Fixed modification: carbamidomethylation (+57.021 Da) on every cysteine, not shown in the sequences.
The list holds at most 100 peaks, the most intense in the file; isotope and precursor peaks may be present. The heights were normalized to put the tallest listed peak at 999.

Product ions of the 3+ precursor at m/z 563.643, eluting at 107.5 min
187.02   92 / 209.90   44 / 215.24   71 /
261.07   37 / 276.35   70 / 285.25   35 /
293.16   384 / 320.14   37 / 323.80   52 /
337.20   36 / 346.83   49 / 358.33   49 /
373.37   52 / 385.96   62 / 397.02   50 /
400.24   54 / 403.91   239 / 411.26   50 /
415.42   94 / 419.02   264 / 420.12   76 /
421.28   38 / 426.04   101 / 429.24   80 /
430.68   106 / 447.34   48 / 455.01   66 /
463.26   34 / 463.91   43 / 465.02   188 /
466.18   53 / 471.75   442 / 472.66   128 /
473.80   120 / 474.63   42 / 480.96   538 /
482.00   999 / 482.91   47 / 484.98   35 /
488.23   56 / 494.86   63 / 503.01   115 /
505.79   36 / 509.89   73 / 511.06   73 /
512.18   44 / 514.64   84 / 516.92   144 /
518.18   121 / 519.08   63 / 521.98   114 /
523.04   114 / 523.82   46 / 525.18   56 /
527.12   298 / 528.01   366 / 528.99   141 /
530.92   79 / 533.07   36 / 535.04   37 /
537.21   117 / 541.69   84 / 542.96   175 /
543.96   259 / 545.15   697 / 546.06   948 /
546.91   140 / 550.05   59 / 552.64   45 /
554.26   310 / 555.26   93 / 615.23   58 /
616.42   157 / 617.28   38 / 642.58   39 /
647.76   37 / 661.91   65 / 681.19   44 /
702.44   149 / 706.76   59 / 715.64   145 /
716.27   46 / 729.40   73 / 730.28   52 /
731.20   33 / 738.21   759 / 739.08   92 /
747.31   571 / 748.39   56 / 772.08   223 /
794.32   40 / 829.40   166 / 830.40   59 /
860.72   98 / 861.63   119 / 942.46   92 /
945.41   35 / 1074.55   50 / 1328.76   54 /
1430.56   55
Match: DVATVTELLMNELLK
Match confidence: secure
Mods: none
Formula: C74H129N17O25S
Theoretical neutral mass: 1687.9066 Da
Bond coverage: 9 of 14
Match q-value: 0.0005
Neutral mass: 1687.907 Da
Stretches of unproven order: D1-V2, T4-E7, N11-E12
Assignments: 738.21 y13^2, 747.31 y6, 471.75 b9^2, 772.08 b14^2, 542.96 y9-H2O^2, 829.40 b8, 616.42 y5, 702.44 y12^2, 715.64 b13^2, 537.21 b10^2, 430.68 y7^2, 415.42 b8^2, 187.02 a2 or y3^2, 942.46 b9, 215.24 b2, 830.40 b8 M+1, 748.39 y6 M+1, 373.37 y3, 716.27 b7, 617.28 y5 M+1

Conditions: Proteolytic enzyme: trypsin. The method of fragmentation was CID. Fragments were measured at unit resolution, so match them within 0.5 m/z.